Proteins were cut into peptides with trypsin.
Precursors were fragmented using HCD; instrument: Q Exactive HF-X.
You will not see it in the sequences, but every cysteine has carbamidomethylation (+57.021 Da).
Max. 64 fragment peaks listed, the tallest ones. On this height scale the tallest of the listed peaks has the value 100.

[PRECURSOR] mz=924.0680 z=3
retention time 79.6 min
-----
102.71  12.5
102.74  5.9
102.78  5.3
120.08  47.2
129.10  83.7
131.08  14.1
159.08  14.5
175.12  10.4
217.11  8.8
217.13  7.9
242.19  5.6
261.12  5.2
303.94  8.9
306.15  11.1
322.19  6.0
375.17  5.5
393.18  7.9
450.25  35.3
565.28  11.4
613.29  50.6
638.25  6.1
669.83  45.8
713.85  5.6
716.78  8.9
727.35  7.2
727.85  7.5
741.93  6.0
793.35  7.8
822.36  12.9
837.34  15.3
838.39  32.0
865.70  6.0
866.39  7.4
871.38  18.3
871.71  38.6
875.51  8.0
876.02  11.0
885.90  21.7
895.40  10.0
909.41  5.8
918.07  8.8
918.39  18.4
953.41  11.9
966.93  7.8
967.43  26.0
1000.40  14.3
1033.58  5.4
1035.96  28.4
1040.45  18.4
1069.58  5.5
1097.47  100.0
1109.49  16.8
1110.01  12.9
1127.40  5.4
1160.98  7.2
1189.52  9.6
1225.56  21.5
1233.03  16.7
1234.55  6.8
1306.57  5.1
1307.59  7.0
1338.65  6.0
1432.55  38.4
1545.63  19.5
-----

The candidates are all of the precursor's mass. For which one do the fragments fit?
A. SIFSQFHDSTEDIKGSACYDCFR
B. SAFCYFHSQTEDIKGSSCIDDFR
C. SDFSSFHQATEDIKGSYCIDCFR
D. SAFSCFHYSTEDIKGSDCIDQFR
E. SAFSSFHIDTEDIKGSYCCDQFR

D fits best.

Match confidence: very strong, 99%
Annotated peaks:
175.12  y1
322.19  y2
450.25  y3
565.28  y4
838.39  y6
953.41  y7
1040.45  y8
1097.47  y9
1225.56  y10
613.29  y10^2+
1338.65  y11
669.83  y11^2+
727.35  y12^2+
885.90  y15^2+
967.43  y16^2+
1035.96  y17^2+
1109.49  y18^2+
1189.52  y19^2+
1233.03  y20^2+
822.36  y20^3+
1306.57  y21^2+
871.38  y21^3+
159.08  b2
306.15  b3
393.18  b4
837.34  b7
1000.40  b8
1432.55  b12
716.78  b12^2+
1545.63  b13
909.41  b16^2+
1160.98  b20^2+
375.17  b4-H2O
131.08  a2
918.07  precursor-H2O^3+
918.39  precursor-NH3^3+
242.19  internal IK
120.08  imm(F)
727.85  y12^2+ isotope
871.71  y21^3+ isotope